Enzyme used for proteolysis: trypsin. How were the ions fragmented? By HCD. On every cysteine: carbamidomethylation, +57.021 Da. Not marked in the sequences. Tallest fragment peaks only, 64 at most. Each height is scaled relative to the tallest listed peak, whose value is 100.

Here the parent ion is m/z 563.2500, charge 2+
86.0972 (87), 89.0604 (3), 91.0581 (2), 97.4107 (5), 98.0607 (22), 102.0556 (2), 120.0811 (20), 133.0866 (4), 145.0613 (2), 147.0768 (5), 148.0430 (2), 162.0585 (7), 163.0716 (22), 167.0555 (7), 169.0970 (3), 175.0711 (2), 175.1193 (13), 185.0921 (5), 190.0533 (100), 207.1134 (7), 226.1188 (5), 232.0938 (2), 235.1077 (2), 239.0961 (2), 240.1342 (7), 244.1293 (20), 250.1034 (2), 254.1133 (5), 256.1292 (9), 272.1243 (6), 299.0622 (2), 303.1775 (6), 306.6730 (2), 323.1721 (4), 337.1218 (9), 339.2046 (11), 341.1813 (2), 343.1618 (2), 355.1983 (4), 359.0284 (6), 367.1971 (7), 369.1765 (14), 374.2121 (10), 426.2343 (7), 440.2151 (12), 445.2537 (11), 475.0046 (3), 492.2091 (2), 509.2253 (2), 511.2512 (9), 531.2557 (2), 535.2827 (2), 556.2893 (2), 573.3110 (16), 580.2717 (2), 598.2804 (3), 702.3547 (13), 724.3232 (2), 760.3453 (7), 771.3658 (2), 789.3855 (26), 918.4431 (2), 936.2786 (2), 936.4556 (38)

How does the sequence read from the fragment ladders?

Charge 2+ and m/z 563.2500 put the neutral mass of the precursor at 1124.485 Da.

Beginning at water plus a proton (19.018), read the y ions from the C-terminus:
y1 175.1193: +156.1015 = R
y2 303.1775: +128.0582 = Q
y3 374.2121: +71.0346 = A
y4 445.2537: +71.0416 = A
y5 573.3110: +128.0573 = Q
y6 702.3547: +129.0437 = E
y7 789.3855: +87.0308 = S
y8 936.4556: +147.0701 = F
From the last y ion to the intact peptide (MH+): 189.04 = M(+15.99) with the terminal +42.01

Here is the b series, read from the N-terminus and starting from a proton (1.007):
b1 190.0533: +189.0460 = M(+15.99) with the terminal +42.01
b2 337.1218: +147.0685 = F

Assigned peptide (ac)-M(ox)FSEQAAQR, theoretical mass 1124.492 Da.

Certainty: near certain
Explained peaks:
* 190.0533 = b1
* 936.4556 = y8
* 789.3855 = y7
* 120.0811 = F immonium
* 573.3110 = y5
* 702.3547 = y6
* 175.1193 = y1
* 445.2537 = y4
* 374.2121 = y3
* 337.1218 = b2
* 207.1134 = internal FS-CO
* 162.0585 = a1
* 303.1775 = y2
* 235.1077 = internal FS
* 531.2557 = prec-CH4SO^2
* 102.0556 = E immonium
* 492.2091 = internal FSEQ
* 556.2893 = y5-NH3
* 918.4431 = y8-H2O